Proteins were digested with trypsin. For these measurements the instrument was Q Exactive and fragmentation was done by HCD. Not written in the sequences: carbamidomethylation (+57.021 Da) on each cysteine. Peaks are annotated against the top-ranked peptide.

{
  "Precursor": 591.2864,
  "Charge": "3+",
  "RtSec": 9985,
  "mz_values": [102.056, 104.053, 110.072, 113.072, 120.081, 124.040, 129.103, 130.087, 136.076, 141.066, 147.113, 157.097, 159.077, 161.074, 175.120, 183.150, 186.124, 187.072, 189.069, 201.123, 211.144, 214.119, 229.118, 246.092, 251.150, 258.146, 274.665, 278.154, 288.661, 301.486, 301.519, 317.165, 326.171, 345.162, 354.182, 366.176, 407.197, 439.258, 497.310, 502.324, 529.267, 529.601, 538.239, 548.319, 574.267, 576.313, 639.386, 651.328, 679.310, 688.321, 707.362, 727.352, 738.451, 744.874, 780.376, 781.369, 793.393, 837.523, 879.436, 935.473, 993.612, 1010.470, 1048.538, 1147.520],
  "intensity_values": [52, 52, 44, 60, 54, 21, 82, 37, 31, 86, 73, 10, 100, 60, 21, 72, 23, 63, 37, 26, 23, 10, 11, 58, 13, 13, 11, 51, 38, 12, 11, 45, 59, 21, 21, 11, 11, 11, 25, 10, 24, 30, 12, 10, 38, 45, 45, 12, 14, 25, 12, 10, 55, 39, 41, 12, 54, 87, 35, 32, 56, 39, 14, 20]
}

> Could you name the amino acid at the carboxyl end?
Lysine, i.e. K.

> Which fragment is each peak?
| m/z | ion |
|---|---|
| 147.113 | y1 +K |
| 278.154 | y2 +M |
| 407.197 | y3 +E |
| 538.239 | y4 +M |
| 651.328 | y5 +I |
| 780.376 | y6 +E |
| 879.436 | y7 +V |
| 1010.470 | y8 +M |
| 1147.520 | y9 +H |
| 574.267 | y9++ |
| 688.321 | y11++ +DL |
| 744.874 | y12++ +I |
| 793.393 | y13++ +P |
| 529.267 | y13+++ |
| 187.072 | b2 +GE |
| 129.103 | y1-H2O |
| 130.087 | y1-NH3 |
| 317.165 | y5-H2O++ |
| 679.310 | y11-H2O++ |
| 159.077 | a2 |
| 326.171 | int. PID |
| 366.176 | int. DLH |
| 439.258 | int. PIDL |
| 576.313 | int. PIDLH |
| 102.056 | imm. E |
| 104.053 | imm. M |
| 110.072 | imm. H |
| 529.601 | y13+++ M+1 |

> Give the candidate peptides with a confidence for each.
GEPIDLHMVEIMEMK
Certainty: high